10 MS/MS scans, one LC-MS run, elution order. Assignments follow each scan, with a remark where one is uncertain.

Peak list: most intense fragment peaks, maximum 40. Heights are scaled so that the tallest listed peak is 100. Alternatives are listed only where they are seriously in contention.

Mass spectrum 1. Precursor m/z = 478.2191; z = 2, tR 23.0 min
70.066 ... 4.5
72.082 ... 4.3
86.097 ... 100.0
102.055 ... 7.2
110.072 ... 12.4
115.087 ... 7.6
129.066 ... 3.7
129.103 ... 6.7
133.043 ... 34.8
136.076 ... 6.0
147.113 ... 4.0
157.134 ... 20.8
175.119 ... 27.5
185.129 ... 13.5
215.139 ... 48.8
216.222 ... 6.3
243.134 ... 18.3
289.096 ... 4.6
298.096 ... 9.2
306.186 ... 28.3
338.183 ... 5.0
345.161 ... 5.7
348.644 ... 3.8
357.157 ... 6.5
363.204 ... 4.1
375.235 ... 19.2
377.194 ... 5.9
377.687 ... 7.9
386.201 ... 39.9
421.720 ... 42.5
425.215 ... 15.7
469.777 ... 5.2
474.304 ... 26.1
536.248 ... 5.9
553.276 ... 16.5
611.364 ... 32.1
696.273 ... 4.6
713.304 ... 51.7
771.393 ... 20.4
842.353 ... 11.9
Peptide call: LEC[Carbamidomethyl]QSYR, near certain, 99%
Residues the ladder does not order: none
Fragment ions: 86.097 immonium L/I, 102.055 immonium E, 133.043 immonium C(cam), 136.076 immonium Y, 175.119 y1+, 215.139 a2+, 243.134 b2+, 289.096 int. C[Carbamidomethyl]Q, 338.183 y2+, 348.644 y5-NH3++, 357.157 y5++, 425.215 y3+, 536.248 y4-NH3+, 553.276 y4+, 696.273 y5-NH3+, 713.304 y5+, 842.353 y6+
Another precursor seems to contribute: IAC[Carbamidomethyl]HVTVR, charge 2, m/z 478.26; its peaks: 185.129 b2+, 345.161 b3+, 375.235 y3+, 474.304 y4+, 611.364 y5+, 771.393 y6+

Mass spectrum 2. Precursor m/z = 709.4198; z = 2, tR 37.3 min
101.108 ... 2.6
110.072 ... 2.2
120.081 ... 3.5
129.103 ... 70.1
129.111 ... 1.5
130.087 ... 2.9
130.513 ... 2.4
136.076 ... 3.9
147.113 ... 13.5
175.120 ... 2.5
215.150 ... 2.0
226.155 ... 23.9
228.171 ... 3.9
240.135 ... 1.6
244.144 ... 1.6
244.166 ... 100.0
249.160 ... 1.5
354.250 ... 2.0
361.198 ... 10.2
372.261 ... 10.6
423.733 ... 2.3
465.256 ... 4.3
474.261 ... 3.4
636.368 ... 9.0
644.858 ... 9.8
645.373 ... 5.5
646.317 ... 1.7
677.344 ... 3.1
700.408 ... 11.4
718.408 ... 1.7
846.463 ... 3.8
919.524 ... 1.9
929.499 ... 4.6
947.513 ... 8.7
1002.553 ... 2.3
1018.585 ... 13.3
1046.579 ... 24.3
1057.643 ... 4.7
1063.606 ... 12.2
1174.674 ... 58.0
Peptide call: FGRPFLGATVKPK, near certain, 99%
Residues the ladder does not order: F1-R3, P4-L6, G7-A8
Fragment ions: 101.108 immonium K, 120.081 immonium F, 129.103 y1-H2O+, 130.087 y1-NH3+, 147.113 y1+, 226.155 y2-H2O+, 228.171 int. VK, 244.166 y2+, 354.250 y3-H2O+, 361.198 b3+, 372.261 y3+, 423.733 b8++, 465.256 b9-H2O++, 474.261 b9++, 636.368 b12++, 700.408 parent-H2O++, 718.408 b6+, 846.463 b8+, 929.499 b9-H2O+, 947.513 b9+, 1018.585 a10+, 1046.579 b10+, 1057.643 y10+, 1174.674 b11+

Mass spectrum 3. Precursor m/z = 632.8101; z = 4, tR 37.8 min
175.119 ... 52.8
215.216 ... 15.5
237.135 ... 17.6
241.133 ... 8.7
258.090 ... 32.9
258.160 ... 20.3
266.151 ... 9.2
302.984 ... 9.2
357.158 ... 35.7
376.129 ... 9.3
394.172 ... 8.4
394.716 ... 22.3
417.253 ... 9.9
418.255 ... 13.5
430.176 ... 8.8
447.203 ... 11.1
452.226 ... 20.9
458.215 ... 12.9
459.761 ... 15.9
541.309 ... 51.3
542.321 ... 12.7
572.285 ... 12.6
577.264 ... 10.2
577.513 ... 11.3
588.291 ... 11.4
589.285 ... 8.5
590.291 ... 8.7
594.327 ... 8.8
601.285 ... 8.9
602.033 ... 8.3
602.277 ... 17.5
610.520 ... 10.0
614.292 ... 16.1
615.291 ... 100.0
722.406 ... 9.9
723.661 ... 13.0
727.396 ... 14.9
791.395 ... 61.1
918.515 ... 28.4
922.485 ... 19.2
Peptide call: WVM[Oxidation]IEHHSSAM[Oxidation]PTAPAGLKPAQH, toss-up, 60%
Fragment ions: 258.160 a2+, 452.226 y4+, 459.761 y9++, 594.327 y12++, 918.515 y9+

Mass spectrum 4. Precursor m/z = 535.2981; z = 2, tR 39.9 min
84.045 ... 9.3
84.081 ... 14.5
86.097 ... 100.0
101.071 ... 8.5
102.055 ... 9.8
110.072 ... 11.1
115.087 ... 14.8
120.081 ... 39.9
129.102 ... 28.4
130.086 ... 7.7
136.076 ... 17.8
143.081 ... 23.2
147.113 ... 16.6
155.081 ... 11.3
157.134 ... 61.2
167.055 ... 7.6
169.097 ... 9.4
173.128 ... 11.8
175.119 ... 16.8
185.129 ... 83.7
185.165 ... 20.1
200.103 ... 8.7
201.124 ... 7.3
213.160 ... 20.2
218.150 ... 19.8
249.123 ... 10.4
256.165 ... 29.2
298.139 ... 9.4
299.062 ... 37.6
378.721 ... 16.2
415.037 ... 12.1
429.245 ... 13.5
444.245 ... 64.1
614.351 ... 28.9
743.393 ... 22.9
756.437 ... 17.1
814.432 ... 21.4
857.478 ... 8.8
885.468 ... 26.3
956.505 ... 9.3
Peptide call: LAAAEGLPEAK, near certain, 99%
Residues the ladder does not order: G6-L7, P8-E9
Fragment ions: 84.045 immonium E-H2O, 84.081 immonium K-NH3, 86.097 immonium L/I, 102.055 immonium E, 115.087 int. AA-CO, 129.102 y1-H2O+, 130.086 y1-NH3+, 143.081 int. AA, 147.113 y1+, 157.134 a2+, 185.129 b2+, 201.124 y2-NH3+, 218.150 y2+, 256.165 b3+, 298.139 int. PEA, 444.245 y4+, 614.351 y6+, 743.393 y7+, 814.432 y8+, 885.468 y9+, 956.505 y10+

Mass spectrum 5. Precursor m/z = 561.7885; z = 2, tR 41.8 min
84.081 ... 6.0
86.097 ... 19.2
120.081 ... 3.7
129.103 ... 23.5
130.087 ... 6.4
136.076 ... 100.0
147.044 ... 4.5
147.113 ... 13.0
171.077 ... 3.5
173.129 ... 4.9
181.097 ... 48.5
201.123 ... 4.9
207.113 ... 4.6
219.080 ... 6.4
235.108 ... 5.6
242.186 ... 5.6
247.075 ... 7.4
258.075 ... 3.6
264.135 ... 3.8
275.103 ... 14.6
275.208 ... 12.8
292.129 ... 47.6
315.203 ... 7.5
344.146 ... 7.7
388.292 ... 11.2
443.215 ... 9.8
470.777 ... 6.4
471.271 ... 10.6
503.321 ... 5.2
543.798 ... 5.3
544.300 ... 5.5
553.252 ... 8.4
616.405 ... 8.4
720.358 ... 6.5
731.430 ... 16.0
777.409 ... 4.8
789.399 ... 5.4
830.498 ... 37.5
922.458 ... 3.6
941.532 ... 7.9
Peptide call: LSSEYDLPAK, very likely, 90%
Residues the ladder does not order: L1-S2, S3-L7, P8-A9
Fragment ions: 84.081 immonium K-NH3, 86.097 immonium L/I, 129.103 y1-H2O+, 130.087 y1-NH3+, 136.076 immonium Y, 147.113 y1+, 173.129 a2+, 201.123 b2+, 315.203 y3+, 922.458 y8+
Another precursor seems to contribute: YQVDIDLKK, charge 2, m/z 561.31; its peaks: 275.208 y2+, 292.129 b2+, 388.292 y3+, 503.321 y4+, 616.405 y5+, 731.430 y6+, 830.498 y7+

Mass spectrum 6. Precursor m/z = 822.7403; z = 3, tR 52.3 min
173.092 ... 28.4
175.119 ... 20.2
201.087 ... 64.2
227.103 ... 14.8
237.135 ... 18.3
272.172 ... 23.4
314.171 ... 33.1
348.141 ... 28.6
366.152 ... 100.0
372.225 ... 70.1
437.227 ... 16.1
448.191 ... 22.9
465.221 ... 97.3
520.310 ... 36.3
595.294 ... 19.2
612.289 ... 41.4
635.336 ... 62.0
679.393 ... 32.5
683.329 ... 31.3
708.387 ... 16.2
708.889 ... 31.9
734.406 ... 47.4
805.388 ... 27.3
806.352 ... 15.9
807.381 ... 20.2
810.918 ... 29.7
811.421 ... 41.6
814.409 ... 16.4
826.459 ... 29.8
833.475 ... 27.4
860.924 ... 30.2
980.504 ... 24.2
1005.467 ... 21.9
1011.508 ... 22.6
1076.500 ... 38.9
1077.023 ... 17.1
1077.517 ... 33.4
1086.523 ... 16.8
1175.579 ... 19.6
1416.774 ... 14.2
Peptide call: EALMTTVHAMTATQM[Oxidation]VVDGTSKK, likely, 80%; else EALMTTVHAM[Oxidation]TATQMVVDGTSKK, long shot, 5%
The fragments leave the site open.
Fragment ions, assuming the first: 173.092 a2+, 201.087 b2+, 314.171 b3+, 520.310 y5+, 635.336 y6+, 734.406 y7+, 833.475 y8+, 860.924 y16++, 980.504 y9+, 1011.508 y19++, 1077.023 y20++, 1077.517 y20++ isotope

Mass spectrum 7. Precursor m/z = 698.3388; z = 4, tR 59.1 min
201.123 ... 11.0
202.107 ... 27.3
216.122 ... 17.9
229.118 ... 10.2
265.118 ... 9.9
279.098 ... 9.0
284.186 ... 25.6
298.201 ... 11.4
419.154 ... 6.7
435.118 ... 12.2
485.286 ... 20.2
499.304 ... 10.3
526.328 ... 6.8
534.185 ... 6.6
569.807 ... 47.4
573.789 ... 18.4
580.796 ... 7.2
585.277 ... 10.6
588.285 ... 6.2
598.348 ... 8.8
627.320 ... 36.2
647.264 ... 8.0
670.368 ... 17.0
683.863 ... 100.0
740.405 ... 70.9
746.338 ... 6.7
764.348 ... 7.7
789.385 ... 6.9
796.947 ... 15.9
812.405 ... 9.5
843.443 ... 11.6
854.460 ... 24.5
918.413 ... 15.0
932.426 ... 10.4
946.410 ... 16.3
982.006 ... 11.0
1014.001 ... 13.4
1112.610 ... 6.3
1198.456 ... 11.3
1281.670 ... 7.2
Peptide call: YDGTVEVDGM[Oxidation]DLILDGQRVPTSHTR, very likely, 90%
Residues the ladder does not order: Y1-D2, G3-V7, D8-M10, G16-R25
Fragment ions: 201.123 int. TV, 229.118 int. VE, 279.098 b2+, 419.154 b4-H2O+, 435.118 int. DGM[Oxidation]D, 569.807 y10++, 627.320 y11++, 647.264 b6-H2O+, 683.863 y12++, 740.405 y13++, 746.338 b7-H2O+, 764.348 b7+, 796.947 y14++, 854.460 y15++, 982.006 y18-CH4SO++, 1014.001 y18++, 1198.456 b11+

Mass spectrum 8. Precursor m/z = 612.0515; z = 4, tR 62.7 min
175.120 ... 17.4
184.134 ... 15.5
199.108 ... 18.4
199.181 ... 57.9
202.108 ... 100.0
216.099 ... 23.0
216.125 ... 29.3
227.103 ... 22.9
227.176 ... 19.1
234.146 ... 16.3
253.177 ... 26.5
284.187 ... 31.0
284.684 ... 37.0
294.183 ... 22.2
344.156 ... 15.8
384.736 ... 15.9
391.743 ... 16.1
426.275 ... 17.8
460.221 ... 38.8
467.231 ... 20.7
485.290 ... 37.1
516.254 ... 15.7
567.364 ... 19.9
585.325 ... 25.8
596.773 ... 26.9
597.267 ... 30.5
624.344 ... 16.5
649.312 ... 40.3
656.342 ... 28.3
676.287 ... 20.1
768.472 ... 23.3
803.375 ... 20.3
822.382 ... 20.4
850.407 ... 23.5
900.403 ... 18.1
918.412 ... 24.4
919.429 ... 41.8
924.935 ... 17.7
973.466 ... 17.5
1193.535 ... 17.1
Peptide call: ETVVAPTNEDRFHVGPFWESK, toss-up, 60%
Fragment ions: 234.146 y2+, 649.312 y16+++, 850.407 y7+, 924.935 y15++, 973.466 y16++

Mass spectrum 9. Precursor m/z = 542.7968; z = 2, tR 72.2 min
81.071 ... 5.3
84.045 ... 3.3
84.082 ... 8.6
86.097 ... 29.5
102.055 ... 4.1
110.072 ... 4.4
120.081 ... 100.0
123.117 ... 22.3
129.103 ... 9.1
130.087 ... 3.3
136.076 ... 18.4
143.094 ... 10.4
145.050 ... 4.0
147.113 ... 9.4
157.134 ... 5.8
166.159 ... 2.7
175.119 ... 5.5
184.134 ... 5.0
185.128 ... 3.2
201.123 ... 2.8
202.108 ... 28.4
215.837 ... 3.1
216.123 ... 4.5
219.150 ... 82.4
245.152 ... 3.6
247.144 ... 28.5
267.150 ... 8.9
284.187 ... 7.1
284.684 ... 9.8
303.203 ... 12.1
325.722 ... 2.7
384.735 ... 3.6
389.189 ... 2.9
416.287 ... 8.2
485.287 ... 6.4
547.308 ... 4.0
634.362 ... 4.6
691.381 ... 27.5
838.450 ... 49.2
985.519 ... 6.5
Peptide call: VFFGSMLGVK, near certain, 99%
Residues the ladder does not order: S5-M6, G8-V9
Fragment ions: 84.082 immonium K-NH3, 86.097 immonium L/I, 120.081 immonium F, 129.103 y1-H2O+, 130.087 y1-NH3+, 147.113 y1+, 219.150 a2+, 247.144 b2+, 303.203 y3+, 416.287 y4+, 634.362 y6+, 691.381 y7+, 838.450 y8+, 985.519 y9+

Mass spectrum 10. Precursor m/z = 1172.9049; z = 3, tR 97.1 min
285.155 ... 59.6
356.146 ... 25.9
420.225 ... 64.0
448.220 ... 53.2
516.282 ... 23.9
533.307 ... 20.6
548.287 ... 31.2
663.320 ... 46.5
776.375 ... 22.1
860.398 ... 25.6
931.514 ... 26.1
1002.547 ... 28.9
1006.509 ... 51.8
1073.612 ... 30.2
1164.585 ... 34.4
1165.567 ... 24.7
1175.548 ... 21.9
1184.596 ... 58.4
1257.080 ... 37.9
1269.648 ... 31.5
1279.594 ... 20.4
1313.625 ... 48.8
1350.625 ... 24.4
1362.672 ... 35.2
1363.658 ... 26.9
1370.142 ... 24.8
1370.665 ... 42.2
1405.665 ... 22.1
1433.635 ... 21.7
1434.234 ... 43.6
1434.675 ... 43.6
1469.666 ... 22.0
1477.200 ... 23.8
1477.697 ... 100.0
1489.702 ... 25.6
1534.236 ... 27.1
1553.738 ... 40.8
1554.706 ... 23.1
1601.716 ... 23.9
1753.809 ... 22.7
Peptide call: NSYWELWGLPLFDVKDPAAVM[Oxidation]YELAEC[Carbamidomethyl]RK, toss-up, 60%
Fragment ions: 663.320 y5+, 1184.596 y20++, 1269.648 y22++, 1362.672 y23++, 1489.702 b12-NH3+, 1553.738 y13+

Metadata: Origin (species): Ectocarpus siliculosus. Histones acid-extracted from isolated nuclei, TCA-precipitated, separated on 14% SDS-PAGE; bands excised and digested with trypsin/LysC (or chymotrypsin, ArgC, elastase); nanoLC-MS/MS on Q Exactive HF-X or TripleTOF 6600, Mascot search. Sample details: strain: Ec32; material: histones from isolated nuclei; extract: acid-extracted histones, SDS-PAGE gel band, protease digest. Enzymatic digestion was performed using trypsin. MS2 spectra: HCD, acquired on Q Exactive HF-X.